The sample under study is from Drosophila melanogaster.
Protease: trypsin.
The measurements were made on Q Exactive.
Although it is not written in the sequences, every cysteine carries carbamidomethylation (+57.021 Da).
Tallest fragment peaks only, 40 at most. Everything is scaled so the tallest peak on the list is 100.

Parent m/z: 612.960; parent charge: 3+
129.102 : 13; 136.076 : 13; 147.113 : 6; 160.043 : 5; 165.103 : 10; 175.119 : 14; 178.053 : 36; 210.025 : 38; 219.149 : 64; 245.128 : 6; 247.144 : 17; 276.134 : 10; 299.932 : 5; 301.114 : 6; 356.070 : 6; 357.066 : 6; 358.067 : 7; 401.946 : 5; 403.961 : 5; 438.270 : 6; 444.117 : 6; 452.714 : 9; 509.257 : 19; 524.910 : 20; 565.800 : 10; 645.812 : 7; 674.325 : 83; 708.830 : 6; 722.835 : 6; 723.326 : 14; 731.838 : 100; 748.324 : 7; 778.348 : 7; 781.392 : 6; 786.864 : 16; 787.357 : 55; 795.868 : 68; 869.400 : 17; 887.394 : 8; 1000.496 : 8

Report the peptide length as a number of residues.
Residue count: 15.

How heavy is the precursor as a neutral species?
It comes to 1835.858 Da, via (m/z − 1.00728) × 3.

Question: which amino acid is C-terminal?
It is arginine (R).

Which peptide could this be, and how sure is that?
VFQN[+0.9840]GCLLNEESNRR (almost certain)

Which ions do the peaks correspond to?
731.84 -> y12^2 | 674.33 -> y11^2 | 795.87 -> y13^2 | 219.15 -> a2 | 787.36 -> y13-NH3^2 | 509.26 -> y8^2 | 869.40 -> y14^2 | 247.14 -> b2 | 786.86 -> y13-H2O^2 | 723.33 -> y12-NH3^2 | 175.12 -> y1 | 565.80 -> y9^2 | 276.13 -> int(FQ) | 452.71 -> y7^2 | 887.39 -> y7-NH3 | 645.81 -> y10^2 | 722.84 -> y12-H2O^2 | 301.11 -> int(QN[+0.9840]G)

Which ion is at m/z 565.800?
m/z 565.800 represents y9^2, namely the last 9 residues (LLNEESNRR), charge 2+.

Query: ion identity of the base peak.
Ion y12^2 is the peak at m/z 731.838: the last 12 residues (NGCLLNEESNRR), charge 2+.